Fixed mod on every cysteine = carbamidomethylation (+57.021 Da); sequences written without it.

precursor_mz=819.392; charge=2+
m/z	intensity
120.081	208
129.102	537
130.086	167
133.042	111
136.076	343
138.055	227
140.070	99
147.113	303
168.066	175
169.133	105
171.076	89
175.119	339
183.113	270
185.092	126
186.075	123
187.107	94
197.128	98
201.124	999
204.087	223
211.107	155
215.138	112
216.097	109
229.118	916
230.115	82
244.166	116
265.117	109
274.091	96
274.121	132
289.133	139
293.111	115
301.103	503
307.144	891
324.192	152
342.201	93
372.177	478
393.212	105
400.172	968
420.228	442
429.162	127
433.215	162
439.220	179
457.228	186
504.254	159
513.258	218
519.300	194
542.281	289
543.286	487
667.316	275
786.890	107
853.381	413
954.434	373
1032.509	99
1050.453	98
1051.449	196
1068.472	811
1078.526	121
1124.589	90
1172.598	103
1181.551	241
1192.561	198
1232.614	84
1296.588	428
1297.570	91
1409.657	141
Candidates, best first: {"EVIDINTGEYASGNR": 0.99}
Molecular formula: C68H108N20O27; Theoretical neutral mass: 1636.7693 Da; Intensity explained: 43%; Source protein: DUF4261 domain-containing protein (TDE_0553, Q73Q90); Position in protein: 285-299; Neutral mass: 1636.769 Da; Order not shown by the fragments: E1-V2, G8-E9, S12-N14
Peak labels:
  136.076 Imm-Y
  175.119 y1
  201.124 a2
  211.107 b2-H2O
  216.097 internal-NT
  229.118 b2
  265.117 internal-EY-CO
  293.111 internal-EY
  324.192 b3-H2O
  342.201 b3
  433.215 y4
  439.220 b4-H2O
  457.228 b4
  504.254 y5
  667.316 y6
  853.381 y8
  954.434 y9
  1050.453 y10-H2O
  1051.449 y10-NH3
  1068.472 y10
  1181.551 y11
  1296.588 y12
  1409.657 y13

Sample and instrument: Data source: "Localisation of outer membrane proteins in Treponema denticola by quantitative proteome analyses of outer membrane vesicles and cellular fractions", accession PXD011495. The sample was prepared from Treponema denticola ATCC 35405. Recorded for this sample: strain: ATCC 35405. Digestion of the proteins employed trypsin. Data were collected with HCD fragmentation on Q Exactive.